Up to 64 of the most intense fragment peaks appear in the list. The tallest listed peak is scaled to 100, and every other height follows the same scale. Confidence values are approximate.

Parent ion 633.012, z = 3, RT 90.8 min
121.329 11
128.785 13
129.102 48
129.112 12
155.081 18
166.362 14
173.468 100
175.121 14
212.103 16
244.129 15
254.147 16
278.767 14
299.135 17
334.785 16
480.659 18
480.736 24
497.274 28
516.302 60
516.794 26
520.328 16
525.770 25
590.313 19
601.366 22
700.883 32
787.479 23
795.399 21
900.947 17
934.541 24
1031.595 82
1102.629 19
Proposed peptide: KDPGVPNSAPFK(cm)EALLR
Match confidence: moderate, 75%
What each peak is: 155.081 [int PG], 175.121 [y1], 212.103 [int PN], 244.129 [b2], 299.135 [int PNS], 497.274 [b5], 516.302 [y8^2], 590.313 [y16^3], 601.366 [y5], 700.883 [y12^2], 787.479 [y6], 795.399 [b8], 934.541 [y7], 1031.595 [y8], 1102.629 [y9]

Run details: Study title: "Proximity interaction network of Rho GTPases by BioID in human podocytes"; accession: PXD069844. The biological material was derived from Homo sapiens. Doxycycline-induced BirA-Rho GTPase, 50 uM biotin 16 h, RIPA lysis, streptavidin pulldown, gel stacking band, trypsin digestion, nanoLC 3 h gradient, Orbitrap Fusion HCD, Mascot search. Sample details: material: immortalized podocytes, streptavidin pulldown. Digest: trypsin. For these measurements the instrument was Orbitrap Fusion.